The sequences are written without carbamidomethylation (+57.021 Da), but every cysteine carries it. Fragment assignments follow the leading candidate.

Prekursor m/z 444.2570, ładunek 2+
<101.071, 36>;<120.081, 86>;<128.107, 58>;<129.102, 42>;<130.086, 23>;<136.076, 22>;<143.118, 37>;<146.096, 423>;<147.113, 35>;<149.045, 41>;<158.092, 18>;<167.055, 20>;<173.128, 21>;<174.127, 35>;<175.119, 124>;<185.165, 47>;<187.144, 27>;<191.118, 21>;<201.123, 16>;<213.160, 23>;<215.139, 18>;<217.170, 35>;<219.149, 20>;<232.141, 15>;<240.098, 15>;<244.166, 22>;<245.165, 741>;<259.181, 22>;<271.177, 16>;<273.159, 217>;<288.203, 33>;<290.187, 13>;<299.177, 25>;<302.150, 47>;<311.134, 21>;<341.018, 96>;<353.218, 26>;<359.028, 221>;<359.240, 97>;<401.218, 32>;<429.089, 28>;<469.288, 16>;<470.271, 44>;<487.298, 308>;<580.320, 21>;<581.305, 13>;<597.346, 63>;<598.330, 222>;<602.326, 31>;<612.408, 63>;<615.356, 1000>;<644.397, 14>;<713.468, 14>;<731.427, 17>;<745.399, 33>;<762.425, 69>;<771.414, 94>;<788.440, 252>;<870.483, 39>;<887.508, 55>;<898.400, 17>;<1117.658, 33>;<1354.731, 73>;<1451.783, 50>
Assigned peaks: {"175.119": "y1 +R", "288.203": "y2 +L", "359.240": "y3 +A", "487.298": "y4 +Q", "615.356": "y5 +Q", "762.425": "y6 +F", "273.159": "b2 +(+26)-VF", "401.218": "b3 +Q", "158.092": "y1-NH3", "271.177": "y2-NH3", "469.288": "y4-H2O", "470.271": "y4-NH3", "598.330": "y5-NH3", "745.399": "y6-NH3", "245.165": "a2", "887.508": "p", "101.071": "Imm-Q", "120.081": "Imm-F"}
Putative peptide: (+26)-VFQQALR, 70%; alternatively another sequence or form, 30%
Precursor neutral mass: 886.499 Da

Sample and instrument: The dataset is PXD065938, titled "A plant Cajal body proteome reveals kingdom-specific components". Sample source (organism): Nicotiana benthamiana. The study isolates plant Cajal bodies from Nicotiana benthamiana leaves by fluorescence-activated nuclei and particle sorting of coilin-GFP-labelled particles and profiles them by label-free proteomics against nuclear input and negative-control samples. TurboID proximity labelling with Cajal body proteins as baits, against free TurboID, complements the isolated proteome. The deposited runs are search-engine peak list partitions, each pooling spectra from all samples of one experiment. Digest: trypsin. Processing: isotope clusters collapsed and converted to charge 1; other peaks left as measured.